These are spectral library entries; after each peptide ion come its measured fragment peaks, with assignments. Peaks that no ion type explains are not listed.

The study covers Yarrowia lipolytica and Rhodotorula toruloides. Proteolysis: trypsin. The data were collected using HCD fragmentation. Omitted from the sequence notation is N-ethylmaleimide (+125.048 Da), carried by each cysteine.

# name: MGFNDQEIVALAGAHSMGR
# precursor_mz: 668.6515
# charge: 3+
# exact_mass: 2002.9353
Product m/z & int & Annotation \\
110.070 & 15 & immonium H \\
120.080 & 100 & immonium F \\
175.119 & 14 & y1+ \\
189.068 & 21 & b2+ \\
262.118 & 14 & int FN \\
336.137 & 14 & b3+ \\
393.686 & 25 & y8++ \\
450.225 & 17 & y9++ \\
485.748 & 22 & y10++ \\
535.285 & 27 & y11++ \\
535.782 & 28 & y11++ M+1 \\
587.269 & 32 & y5+ \\
591.823 & 32 & y12++ \\
656.339 & 29 & y13++ \\
711.866 & 23 & y14-NH3++ \\
715.329 & 79 & y7+ \\
720.372 & 23 & y14++ \\
720.873 & 31 & y14++ M+1 \\
769.378 & 13 & y15-NH3++ \\
777.893 & 16 & y15++ \\
786.368 & 85 & y8+ \\
826.397 & 14 & y16-NH3++ \\
834.906 & 38 & y16++ \\
835.411 & 62 & y16++ M+1 \\
899.447 & 40 & y9+ \\
970.486 & 70 & y10+ \\
1069.552 & 42 & y11+ \\
$$$$
Certainty: 0.99

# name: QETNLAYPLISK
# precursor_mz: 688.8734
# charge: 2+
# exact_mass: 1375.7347
Product m/z & int & Annotation \\
129.101 & 5 & y1-H2O+ \\
130.085 & 3 & y1-NH3+ \\
136.074 & 4 & immonium Y \\
147.112 & 7 & y1+ \\
183.148 & 3 & int PL-CO \\
211.144 & 5 & int PL \\
216.097 & 9 & int TN \\
216.133 & 3 & y2-H2O+ \\
230.112 & 9 & a2+ \\
234.144 & 27 & y2+ \\
240.096 & 6 & b2-H2O+ \\
241.081 & 7 & b2-NH3+ \\
258.107 & 12 & b2+ \\
324.227 & 3 & int PLI \\
329.181 & 4 & int TNL \\
342.127 & 4 & b3-NH3+ \\
347.229 & 10 & y3+ \\
411.256 & 3 & int PLIS \\
455.188 & 4 & b4-H2O+ \\
456.172 & 12 & b4-NH3+ \\
557.365 & 48 & y5+ \\
568.270 & 4 & b5-H2O+ \\
569.256 & 27 & b5-NH3+ \\
639.309 & 5 & b6-H2O+ \\
640.292 & 9 & b6-NH3+ \\
679.868 & 100 & p-H2O++ \\
680.358 & 3 & p-NH3++ \\
720.428 & 45 & y6+ \\
791.466 & 54 & y7+ \\
802.369 & 11 & b7-H2O+ \\
820.377 & 3 & b7+ \\
904.547 & 17 & y8+ \\
1012.510 & 7 & b9-H2O+ \\
1018.591 & 14 & y9+ \\
1119.639 & 29 & y10+ \\
1125.585 & 6 & b10-H2O+ \\
1248.680 & 3 & y11+ \\
$$$$
Certainty: 0.99

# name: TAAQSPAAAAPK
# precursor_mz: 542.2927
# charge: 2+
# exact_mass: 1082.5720
Product m/z & int & Annotation \\
143.081 & 2 & int AA \\
145.096 & 47 & a2+ \\
173.091 & 61 & b2+ \\
200.102 & 22 & int AQ \\
216.097 & 2 & int QS \\
226.117 & 4 & b3-H2O+ \\
226.153 & 3 & y2-H2O+ \\
244.128 & 21 & b3+ \\
244.164 & 19 & y2+ \\
271.139 & 2 & int AAQ \\
287.134 & 9 & int AQS \\
311.171 & 2 & int PAAA \\
313.186 & 8 & y7++ \\
315.201 & 10 & y3+ \\
347.697 & 6 & y8-H2O++ \\
356.702 & 2 & y8++ \\
358.169 & 2 & int AAQS \\
372.186 & 9 & b4+ \\
382.207 & 9 & int PAAAA \\
386.238 & 6 & y4+ \\
411.726 & 12 & y9-H2O++ \\
420.730 & 4 & y9++ \\
441.209 & 3 & b5-H2O+ \\
447.243 & 9 & y10-H2O++ \\
447.738 & 7 & y10-NH3++ \\
456.250 & 7 & y10++ \\
457.274 & 4 & y5+ \\
459.219 & 8 & b5+ \\
482.763 & 2 & y11-H2O++ \\
483.256 & 2 & y11-NH3++ \\
491.764 & 2 & y11++ \\
528.313 & 3 & y6+ \\
533.285 & 9 & p-H2O++ \\
625.365 & 76 & y7+ \\
694.391 & 4 & y8-H2O+ \\
712.397 & 100 & y8+ \\
822.434 & 4 & y9-H2O+ \\
823.429 & 16 & y9-NH3+ \\
840.453 & 37 & y9+ \\
894.465 & 4 & y10-NH3+ \\
911.492 & 59 & y10+ \\
982.532 & 2 & y11+ \\
$$$$
Certainty: 0.99